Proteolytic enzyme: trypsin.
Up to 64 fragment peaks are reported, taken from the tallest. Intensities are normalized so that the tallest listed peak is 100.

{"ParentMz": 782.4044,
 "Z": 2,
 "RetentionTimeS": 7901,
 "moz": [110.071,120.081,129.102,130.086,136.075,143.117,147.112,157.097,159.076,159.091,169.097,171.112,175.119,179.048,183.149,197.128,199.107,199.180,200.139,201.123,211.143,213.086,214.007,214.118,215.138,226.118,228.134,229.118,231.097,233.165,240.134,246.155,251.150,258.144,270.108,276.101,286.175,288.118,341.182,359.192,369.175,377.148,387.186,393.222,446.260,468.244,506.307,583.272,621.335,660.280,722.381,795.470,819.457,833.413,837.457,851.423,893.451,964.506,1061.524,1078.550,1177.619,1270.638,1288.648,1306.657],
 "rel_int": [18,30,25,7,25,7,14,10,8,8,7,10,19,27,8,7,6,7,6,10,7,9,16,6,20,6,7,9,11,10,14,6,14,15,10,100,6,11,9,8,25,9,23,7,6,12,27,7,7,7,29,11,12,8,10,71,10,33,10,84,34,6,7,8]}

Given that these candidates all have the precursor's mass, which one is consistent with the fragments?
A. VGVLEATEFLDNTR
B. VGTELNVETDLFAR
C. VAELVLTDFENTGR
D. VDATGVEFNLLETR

Candidate B: VGTELNVETDLFAR.

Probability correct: 99%
Identified fragments:
| m/z | ion |
|---|---|
| 175.119 | y1 |
| 246.155 | y2 |
| 393.222 | y3 |
| 506.307 | y4 |
| 621.335 | y5 |
| 722.381 | y6 |
| 851.423 | y7 |
| 1177.619 | y10 |
| 1306.657 | y11 |
| 157.097 | b2 |
| 258.144 | b3 |
| 387.186 | b4 |
| 833.413 | y7-H2O |
| 1288.648 | y11-H2O |
| 240.134 | b3-H2O |
| 369.175 | b4-H2O |
| 129.102 | a2 |
| 359.192 | a4 |
| 270.108 | internal-GTE-H2O |
| 288.118 | internal-GTE |
| 120.081 | immonium F |